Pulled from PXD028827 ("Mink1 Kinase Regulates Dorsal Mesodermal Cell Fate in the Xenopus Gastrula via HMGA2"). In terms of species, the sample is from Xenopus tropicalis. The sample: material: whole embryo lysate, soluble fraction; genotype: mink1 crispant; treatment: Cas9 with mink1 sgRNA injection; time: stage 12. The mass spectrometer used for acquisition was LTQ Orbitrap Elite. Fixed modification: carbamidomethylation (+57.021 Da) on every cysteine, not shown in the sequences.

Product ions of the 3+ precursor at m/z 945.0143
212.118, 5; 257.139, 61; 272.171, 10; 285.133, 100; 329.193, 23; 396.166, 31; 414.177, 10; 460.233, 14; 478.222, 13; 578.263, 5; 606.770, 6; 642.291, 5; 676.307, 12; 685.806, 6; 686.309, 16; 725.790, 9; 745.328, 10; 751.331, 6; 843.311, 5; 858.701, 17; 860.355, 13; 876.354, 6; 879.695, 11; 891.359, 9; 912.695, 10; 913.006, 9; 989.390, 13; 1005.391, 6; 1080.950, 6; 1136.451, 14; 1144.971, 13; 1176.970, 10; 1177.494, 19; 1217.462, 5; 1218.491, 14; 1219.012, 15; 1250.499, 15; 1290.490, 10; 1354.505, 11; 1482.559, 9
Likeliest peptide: HFESTGRAS[Phospho]AEGASMM[Oxidation]EDS[Phospho]SEMGPR
Posterior probability: 45%
Alternatives: HFES[Phospho]TGRASAEGASMM[Oxidation]EDS[Phospho]SEMGPR (prob. 35%); HFEST[Phospho]GRASAEGASMM[Oxidation]EDS[Phospho]SEMGPR (prob. 10%)
Neutral mass: 2832.021 Da
Fragment assignments (first sequence): 272.171 -> y2, 329.193 -> y3, 460.233 -> y4, 676.307 -> y6, 843.311 -> y7, 285.133 -> b2, 414.177 -> b3, 745.328 -> y7-H3PO4, 860.355 -> y8-H3PO4, 989.390 -> y9-H3PO4, 1354.505 -> y12-H3PO4, 1482.559 -> y14-H3PO4, 396.166 -> b3-H2O, 478.222 -> b9-H3PO4++, 578.263 -> b11-H3PO4++, 606.770 -> b12-H3PO4++, 642.291 -> b13-H3PO4++, 685.806 -> b14-H3PO4++, 725.790 -> b14-H2O++, 751.331 -> b15-H3PO4++, 257.139 -> a2